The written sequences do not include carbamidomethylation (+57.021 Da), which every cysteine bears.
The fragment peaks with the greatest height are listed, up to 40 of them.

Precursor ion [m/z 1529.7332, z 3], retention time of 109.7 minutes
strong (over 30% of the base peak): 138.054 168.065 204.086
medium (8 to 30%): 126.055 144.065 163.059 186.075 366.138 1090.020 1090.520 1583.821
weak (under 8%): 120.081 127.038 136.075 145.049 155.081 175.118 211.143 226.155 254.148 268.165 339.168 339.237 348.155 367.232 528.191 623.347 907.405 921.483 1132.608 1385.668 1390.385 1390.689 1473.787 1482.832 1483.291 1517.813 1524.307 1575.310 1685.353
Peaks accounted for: nothing assigned
Candidates, best first: no peptide assigned
Observed mass: 4586.178 Da

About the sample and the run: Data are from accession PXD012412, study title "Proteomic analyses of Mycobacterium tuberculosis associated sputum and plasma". The study's record names Mycobacterium tuberculosis and Homo sapiens. The sample: extract: FASP tryptic digest. Proteolysis: trypsin. MS/MS on Q Exactive, fragmentation by HCD.